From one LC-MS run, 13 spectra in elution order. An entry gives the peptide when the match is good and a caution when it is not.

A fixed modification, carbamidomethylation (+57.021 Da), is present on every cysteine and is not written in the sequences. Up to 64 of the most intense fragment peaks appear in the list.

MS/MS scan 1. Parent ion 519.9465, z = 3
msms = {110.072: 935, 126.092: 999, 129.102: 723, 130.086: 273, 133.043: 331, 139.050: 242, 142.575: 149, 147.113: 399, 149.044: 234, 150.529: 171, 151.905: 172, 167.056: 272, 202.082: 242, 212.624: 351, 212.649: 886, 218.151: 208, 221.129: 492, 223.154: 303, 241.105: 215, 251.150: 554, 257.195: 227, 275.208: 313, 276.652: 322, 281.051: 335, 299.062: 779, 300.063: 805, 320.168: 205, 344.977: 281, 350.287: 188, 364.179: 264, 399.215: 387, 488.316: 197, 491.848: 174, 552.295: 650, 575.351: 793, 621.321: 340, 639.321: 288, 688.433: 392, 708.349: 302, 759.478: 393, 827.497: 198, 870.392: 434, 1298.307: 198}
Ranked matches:
- HIMK(ac)SCAISNVKK (99%)
PTMs: acetylation on K4 | Chemical formula: C66H116N20O19S2 | Protein: Cytosolic 10-formyltetrahydrofolate dehydrogenase (ALDH1L1, O75891) | Location: 657-669
Explained peaks: 147.113 -> y1 +K, 275.208 -> y2 +K, 488.316 -> y4 +NV, 575.351 -> y5 +S, 688.433 -> y6 +I, 759.478 -> y7 +A, 251.150 -> b2 +HI, 552.295 -> b4 +MK(ac), 276.652 -> b4^2, 639.321 -> b5 +S, 320.168 -> b5^2, 870.392 -> b7 +CA, 129.102 -> y1-H2O, 130.086 -> y1-NH3, 257.195 -> y2-H2O, 364.179 -> b3-H2O, 621.321 -> b5-H2O, 223.154 -> a2, 202.082 -> int(SN), 110.072 -> immonium H, 126.092 -> immonium K(ac)-NH3, 133.043 -> immonium C(cam)

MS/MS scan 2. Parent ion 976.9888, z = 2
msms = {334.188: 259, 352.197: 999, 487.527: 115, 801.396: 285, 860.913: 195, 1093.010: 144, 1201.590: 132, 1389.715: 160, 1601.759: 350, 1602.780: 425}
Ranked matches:
- TLHPDLGTDKDK(ac)EQWK (30%)
- TLHPDLGTDK(ac)DKEQWK (25%)
Same sequence; the site is what is uncertain.
Explained peaks, taking the likeliest candidate: 1389.715 -> y11, 1601.759 -> y13 +PD, 801.396 -> y13^2, 352.197 -> b3 +TLH, 1201.590 -> y9-H2O, 860.913 -> y14-H2O^2, 334.188 -> b3-H2O, 1602.780 -> b14-H2O

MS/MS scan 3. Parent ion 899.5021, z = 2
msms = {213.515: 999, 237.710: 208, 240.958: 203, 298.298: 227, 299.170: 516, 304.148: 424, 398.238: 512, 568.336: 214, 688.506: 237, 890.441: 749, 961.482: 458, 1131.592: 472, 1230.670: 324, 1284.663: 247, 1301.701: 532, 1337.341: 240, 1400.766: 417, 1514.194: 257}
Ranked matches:
- GQLVK(ac)ALKSAAPEIETT (55%)
Explained peaks: 1230.670 -> y12, 1400.766 -> y13 +K(ac), 299.170 -> b3 +GQL, 398.238 -> b4 +V, 568.336 -> b5 +K(ac)

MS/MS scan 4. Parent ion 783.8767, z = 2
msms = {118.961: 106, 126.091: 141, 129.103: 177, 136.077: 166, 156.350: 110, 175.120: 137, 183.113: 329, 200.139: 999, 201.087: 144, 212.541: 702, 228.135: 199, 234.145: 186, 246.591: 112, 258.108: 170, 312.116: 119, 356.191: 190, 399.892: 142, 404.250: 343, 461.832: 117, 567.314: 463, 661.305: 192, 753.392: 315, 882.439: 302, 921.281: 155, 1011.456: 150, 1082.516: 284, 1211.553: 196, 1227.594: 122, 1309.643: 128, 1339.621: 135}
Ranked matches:
- NLQEAEEWYK(ac)SK (99%)
PTMs: acetylation on K10 | Chemical formula: C70H103N17O24
Explained peaks: 234.145 -> y2 +SK, 404.250 -> y3 +K(ac), 567.314 -> y4 +Y, 753.392 -> y5 +W, 882.439 -> y6 +E, 1082.516 -> y8 +AE, 1211.553 -> y9 +E, 1339.621 -> y10 +Q, 228.135 -> b2 +NL, 356.191 -> b3 +Q, 129.103 -> y1-H2O, 661.305 -> y10-H2O^2, 200.139 -> a2, 201.087 -> int(EA), 258.108 -> int(QE), 126.091 -> immonium K(ac)-NH3, 136.077 -> immonium Y

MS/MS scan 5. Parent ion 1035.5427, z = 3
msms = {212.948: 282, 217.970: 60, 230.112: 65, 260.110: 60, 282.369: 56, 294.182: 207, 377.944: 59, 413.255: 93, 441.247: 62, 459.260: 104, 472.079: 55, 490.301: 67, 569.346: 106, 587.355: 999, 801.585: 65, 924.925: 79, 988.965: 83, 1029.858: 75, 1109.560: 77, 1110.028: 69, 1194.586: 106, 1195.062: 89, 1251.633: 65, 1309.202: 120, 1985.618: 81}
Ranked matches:
- QTMQVDEHARPQTTLEQLQK(ac)LPPVFK (55%)
Explained peaks: 294.182 -> y2 +FK, 490.301 -> y4 +PV, 587.355 -> y5 +P, 230.112 -> b2 +QT, 924.925 -> b16-NH3^2, 988.965 -> b17-NH3^2, 1194.586 -> b20-NH3^2, 1029.858 -> parent-NH3^3, 441.247 -> int(PPVF)

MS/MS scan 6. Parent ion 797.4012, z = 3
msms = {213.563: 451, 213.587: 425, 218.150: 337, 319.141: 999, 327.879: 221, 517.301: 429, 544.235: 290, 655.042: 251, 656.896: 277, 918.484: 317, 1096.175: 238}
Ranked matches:
- NGFIQSLK(ac)DDPSQSTNVLGEAK (60%)
Explained peaks: 218.150 -> y2 +AK, 517.301 -> y5 +LGE, 918.484 -> y9, 319.141 -> b3 +NGF

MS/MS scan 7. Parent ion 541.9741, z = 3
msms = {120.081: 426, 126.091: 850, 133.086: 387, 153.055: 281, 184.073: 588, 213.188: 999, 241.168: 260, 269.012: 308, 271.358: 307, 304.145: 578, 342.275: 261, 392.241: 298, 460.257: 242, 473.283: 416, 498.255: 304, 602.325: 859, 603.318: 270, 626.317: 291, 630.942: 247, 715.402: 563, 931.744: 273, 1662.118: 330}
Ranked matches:
- TPEAVQK(ac)LLEQGLR (90%)
PTMs: acetylation on K7 | Chemical formula: C71H122N20O23 | Protein: Fatty acid synthase (FASN, P49327) | Location: 430-443
Explained peaks: 473.283 -> y4, 602.325 -> y5 +E, 715.402 -> y6 +L, 498.255 -> b5, 626.317 -> b6 +Q, 126.091 -> immonium K(ac)-NH3

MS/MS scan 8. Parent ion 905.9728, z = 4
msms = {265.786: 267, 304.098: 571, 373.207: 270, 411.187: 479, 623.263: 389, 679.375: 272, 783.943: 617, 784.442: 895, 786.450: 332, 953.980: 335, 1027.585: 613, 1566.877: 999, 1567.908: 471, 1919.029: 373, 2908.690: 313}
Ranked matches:
- EVEAVIPDHCIFASNTSALPISEIAAVSK(ac)RPEK (60%)
Explained peaks: 373.207 -> y3 +PEK, 786.450 -> y6 +SK(ac)R, 1027.585 -> y9 +AAV, 1566.877 -> y14, 783.943 -> y14^2, 411.187 -> b4-H2O, 623.263 -> int(PDHCI), 784.442 -> y14^2+i

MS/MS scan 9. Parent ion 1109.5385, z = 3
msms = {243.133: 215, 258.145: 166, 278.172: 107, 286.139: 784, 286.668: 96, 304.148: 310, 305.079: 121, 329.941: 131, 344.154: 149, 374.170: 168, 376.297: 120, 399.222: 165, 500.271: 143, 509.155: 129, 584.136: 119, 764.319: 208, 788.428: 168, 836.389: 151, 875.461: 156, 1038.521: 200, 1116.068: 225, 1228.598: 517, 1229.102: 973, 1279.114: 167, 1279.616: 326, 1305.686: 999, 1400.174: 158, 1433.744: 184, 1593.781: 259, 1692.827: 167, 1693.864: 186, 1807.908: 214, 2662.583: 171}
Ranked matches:
- DGLLENQTPEFFQDVCKPK(ac)YSGTLNLDR (90%)
PTMs: acetylation on K19 | Chemical formula: C146H224N38O49S | Protein: Fatty acid synthase (FASN, P49327) | Location: 1977-2004
Explained peaks: 788.428 -> y7, 875.461 -> y8 +S, 1038.521 -> y9 +Y, 1305.686 -> y11 +PK(ac), 1593.781 -> y13 +CK, 1807.908 -> y15 +DV, 1228.598 -> y20^2, 1279.114 -> y21^2 +T, 1400.174 -> y23^2 +NQ, 286.139 -> b3 +DGL, 399.222 -> b4 +L, 258.145 -> a3, 243.133 -> int(LE), 344.154 -> int(NQT), 374.170 -> int(PEF), 1229.102 -> y20^2+i, 1279.616 -> y21^2+i

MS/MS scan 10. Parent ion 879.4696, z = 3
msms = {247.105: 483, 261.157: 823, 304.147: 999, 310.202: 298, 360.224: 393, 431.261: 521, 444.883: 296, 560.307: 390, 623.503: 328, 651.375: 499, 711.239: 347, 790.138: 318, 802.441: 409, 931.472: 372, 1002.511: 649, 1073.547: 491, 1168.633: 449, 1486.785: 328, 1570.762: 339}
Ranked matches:
- TAQPHPK(ac)LLGTIYTAAEEIEAVGGK (90%)
PTMs: acetylation on K7 | Chemical formula: C118H190N30O38 | Protein: Hydroxysteroid dehydrogenase-like protein 2 (HSDL2, Q6YN16) | Location: 43-67
Explained peaks: 261.157 -> y3 +GGK, 360.224 -> y4 +V, 431.261 -> y5 +A, 560.307 -> y6 +E, 802.441 -> y8 +EI, 931.472 -> y9 +E, 1002.511 -> y10 +A, 1073.547 -> y11 +A, 1168.633 -> y22^2

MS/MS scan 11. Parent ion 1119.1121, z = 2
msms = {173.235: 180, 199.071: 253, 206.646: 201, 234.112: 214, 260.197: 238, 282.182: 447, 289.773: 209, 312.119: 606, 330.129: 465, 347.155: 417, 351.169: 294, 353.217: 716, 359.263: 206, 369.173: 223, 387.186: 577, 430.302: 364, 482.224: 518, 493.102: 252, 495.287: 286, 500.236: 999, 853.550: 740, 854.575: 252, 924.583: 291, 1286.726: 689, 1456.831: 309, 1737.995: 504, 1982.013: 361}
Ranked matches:
- (ac)-ASEK(ac)PLAAVTCTAPVNIAVIK (90%)
PTMs: acetylation on the N-terminus and acetylation on K4 | Chemical formula: C99H169N25O31S | Protein: Diphosphomevalonate decarboxylase (MVD, P53602) | Location: 2-22
Explained peaks: 260.197 -> y2 +IK, 359.263 -> y3 +V, 430.302 -> y4 +A, 853.550 -> y8, 924.583 -> y9 +A, 1286.726 -> y12 +TCT, 1456.831 -> y14 +AV, 1737.995 -> y17 +PLA, 330.129 -> b3 +(ac)-ASE, 500.236 -> b4 +K(ac), 312.119 -> b3-H2O, 482.224 -> b4-H2O, 282.182 -> int(PLA), 353.217 -> int(PLAA), 387.186 -> int(SEK(ac))

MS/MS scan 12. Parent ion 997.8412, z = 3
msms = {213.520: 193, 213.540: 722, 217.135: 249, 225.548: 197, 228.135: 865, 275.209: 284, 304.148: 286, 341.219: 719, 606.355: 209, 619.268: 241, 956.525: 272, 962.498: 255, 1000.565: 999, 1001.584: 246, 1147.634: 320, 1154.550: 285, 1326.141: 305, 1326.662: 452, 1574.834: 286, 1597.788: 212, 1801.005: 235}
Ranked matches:
- NLIPFDQMTIEDLNEAFPETK(ac)LDKK (80%)
- NLIPFDQMTIEDLNEAFPETKLDK(ac)K (10%)
Same sequence; the site is what is uncertain.
Protein: ATP synthase peripheral stalk subunit d, mitochondrial (ATP5PD, O75947) | Location: 124-148
Explained peaks, taking the likeliest candidate: 275.209 -> y2 +KK, 1000.565 -> y8, 1147.634 -> y9 +F, 1574.834 -> y13, 1326.141 -> y22^2, 228.135 -> b2 +NL, 341.219 -> b3 +I

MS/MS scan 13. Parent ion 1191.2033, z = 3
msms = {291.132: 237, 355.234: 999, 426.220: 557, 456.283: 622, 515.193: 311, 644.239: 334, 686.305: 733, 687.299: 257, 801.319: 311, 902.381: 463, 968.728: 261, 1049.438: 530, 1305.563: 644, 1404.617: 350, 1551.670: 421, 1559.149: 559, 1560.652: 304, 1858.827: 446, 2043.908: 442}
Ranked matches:
- AK(ac)LTPGCEAEAETEAICFFVQQFTDMEHNR (80%)
- (ac)-AKLTPGCEAEAETEAICFFVQQFTDMEHNR (10%)
Same sequence; the site is what is uncertain.
Protein: Fatty acid synthase (FASN, P49327) | Location: 2353-2382
Explained peaks, taking the likeliest candidate: 426.220 -> y3 +HNR, 686.305 -> y5 +ME, 801.319 -> y6 +D, 902.381 -> y7 +T, 1049.438 -> y8 +F, 1305.563 -> y10 +QQ, 1404.617 -> y11 +V, 1858.827 -> y14 +CFF, 355.234 -> b3 +AK(ac)L, 456.283 -> b4 +T, 515.193 -> int(PGCEA), 644.239 -> int(PGCEAE)

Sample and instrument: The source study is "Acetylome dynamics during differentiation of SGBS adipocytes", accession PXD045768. Organism(s): Homo sapiens. The sample: strain: SGBS; material: differentiating adipocytes (cells); treatment: adipogenic differentiation; extract: acetyl-lysine immunoaffinity enriched peptides. The proteins underwent trypsin digestion. Data were collected on Q Exactive HF.